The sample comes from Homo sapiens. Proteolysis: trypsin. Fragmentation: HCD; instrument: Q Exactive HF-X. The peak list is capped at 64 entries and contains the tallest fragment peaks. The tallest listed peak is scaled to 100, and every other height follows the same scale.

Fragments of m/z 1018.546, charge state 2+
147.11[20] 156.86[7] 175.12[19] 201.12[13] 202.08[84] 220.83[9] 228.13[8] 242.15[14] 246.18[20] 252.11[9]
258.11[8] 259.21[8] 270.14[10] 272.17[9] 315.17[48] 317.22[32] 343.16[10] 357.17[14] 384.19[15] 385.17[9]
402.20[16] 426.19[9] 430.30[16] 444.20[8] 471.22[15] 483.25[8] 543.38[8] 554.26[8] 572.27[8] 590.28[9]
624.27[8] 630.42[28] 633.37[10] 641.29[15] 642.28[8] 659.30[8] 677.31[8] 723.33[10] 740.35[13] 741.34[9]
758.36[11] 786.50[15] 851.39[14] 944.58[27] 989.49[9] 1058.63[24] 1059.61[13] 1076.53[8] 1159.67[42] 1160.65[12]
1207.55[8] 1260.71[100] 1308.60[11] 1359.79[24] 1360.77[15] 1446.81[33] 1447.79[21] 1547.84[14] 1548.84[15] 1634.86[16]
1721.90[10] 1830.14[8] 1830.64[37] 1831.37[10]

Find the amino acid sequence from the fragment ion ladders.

Precursor neutral mass is 2035.077 Da (m/z 1018.546, charge state 2+).

y ions read from the C-terminal end; the starting point is water plus a proton (19.018):
y1 147.11: +128.09 = K
y2 246.18: +99.07 = V
y3 317.22: +71.04 = A
y4 430.30: +113.08 = L/I
y5 543.38: +113.08 = L/I
y6 630.42: +87.04 = S
y8 786.50: +156.08 = a gap that fits G + V (order open)
y10 944.58: +158.08 = a gap that fits A + S, or G + T (order open)
y11 1058.63: +114.05 = N
y12 1159.67: +101.04 = T
y13 1260.71: +101.04 = T
y14 1359.79: +99.08 = V
y15 1446.81: +87.02 = S
y16 1547.84: +101.03 = T
y18 1721.90: +174.06 = a gap that fits A + C, or S + S (order open)
Beyond the last y ion, up to the whole peptide (MH+): 314.18 = a gap that fits K + W (order open)

Start at 1.007 (a proton) and follow the b series from the N-terminus:
b2 202.08: +201.07 = a gap that fits N + S (order open)
b3 315.17: +113.09 = L/I
b4 402.20: +87.03 = S
b6 590.28: +188.08 = a gap that fits G + M, or S + T (order open)
b7 677.31: +87.03 = S

Joining the ladders at b 402.20 and y 1547.84: 87.05 = S

From these steps alone: {201.07}LSSTSVTTN{158.08}{156.08}SLLAVK. Mass does not tell L from I, so L stands for either.

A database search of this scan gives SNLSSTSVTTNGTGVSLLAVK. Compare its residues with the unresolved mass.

SN accounts for the 201.07 gap (calc. 201.075).
GT accounts for the 158.08 gap (calc. 158.069).
GV accounts for the 156.08 gap (calc. 156.090).
Whole peptide: calculated 2035.080 Da, measured 2035.077.

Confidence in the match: very strong, 99%
Peak identities:
1260.71  y13+
202.08  b2+
315.17  b3+
1159.67  y12+
1446.81  y15+
317.22  y3+
630.42  y6+
944.58  y10+
1058.63  y11+
1359.79  y14+
147.11  y1+
246.18  y2+
402.20  b4+
430.30  y4+
471.22  b5-H2O+
1548.84  y16+ isotope
786.50  y8+
384.19  b4-H2O+
1547.84  y16+
201.12  LS internal
758.36  b8-H2O+
1721.90  y18+
385.17  b4-NH3+
590.28  b6+
228.13  NL internal
543.38  y5+
659.30  b7-H2O+
677.31  b7+
572.27  b6-H2O+